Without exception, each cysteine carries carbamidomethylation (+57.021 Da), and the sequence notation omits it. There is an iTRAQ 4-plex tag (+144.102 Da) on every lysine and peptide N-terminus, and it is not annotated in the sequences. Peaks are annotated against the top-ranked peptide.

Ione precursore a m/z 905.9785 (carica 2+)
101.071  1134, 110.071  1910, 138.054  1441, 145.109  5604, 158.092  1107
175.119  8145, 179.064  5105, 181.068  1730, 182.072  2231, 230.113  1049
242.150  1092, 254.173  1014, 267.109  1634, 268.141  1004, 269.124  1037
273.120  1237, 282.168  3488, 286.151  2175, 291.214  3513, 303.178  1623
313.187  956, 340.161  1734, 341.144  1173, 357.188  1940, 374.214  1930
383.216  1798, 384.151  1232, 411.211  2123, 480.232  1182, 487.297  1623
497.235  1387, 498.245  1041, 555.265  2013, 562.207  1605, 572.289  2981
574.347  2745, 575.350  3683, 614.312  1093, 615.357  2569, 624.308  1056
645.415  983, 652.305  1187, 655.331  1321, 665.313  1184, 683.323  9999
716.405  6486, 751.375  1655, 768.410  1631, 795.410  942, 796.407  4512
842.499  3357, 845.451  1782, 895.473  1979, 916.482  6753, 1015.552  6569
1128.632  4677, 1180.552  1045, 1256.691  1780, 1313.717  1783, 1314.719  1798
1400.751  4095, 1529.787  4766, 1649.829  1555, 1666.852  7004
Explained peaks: {"101.07": "imm. Q", "110.07": "imm. H", "145.11": "whole tag", "158.09": "y1-NH3", "175.12": "y1", "230.11": "int. TGA", "242.15": "int. QL", "254.17": "a1", "273.12": "int. SGQ", "282.17": "b1", "286.15": "y2-NH3", "303.18": "y2", "313.19": "int. LAQ", "357.19": "y3-NH3", "374.21": "y3", "383.22": "a2", "411.21": "b2", "480.23": "b3-H2O", "487.30": "y4", "498.25": "b3", "555.27": "b4", "615.36": "y6", "655.33": "a5", "665.31": "b5-H2O", "683.32": "b5", "716.41": "y7", "768.41": "a6", "796.41": "b6", "845.45": "y8", "895.47": "b7", "916.48": "y9", "1015.55": "y10", "1128.63": "y11", "1256.69": "y12", "1313.72": "y13", "1314.72": "y13 13C", "1400.75": "y14", "1529.79": "y15"}
Peptide call: HESGQLVAETGALAQR
Certainty: very strong, 99%
Chemical formula: C73[13C]3H127N24[15N]O26
Monoisotopic mass: 1809.9455 Da
Mass error: -1.7 ppm
Backbone bonds with an ion: 14 of 15
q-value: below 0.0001
From protein: Tektin-4 (Tekt4, Q149S1)

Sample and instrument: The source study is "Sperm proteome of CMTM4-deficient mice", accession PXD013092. Derived from Mus musculus. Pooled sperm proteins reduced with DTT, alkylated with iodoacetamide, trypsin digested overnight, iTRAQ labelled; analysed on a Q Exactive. Sample conditions: material: sperm; itraq mix: Cmtm4 knockout and wild type. Digested with trypsin. Instrument | Q Exactive.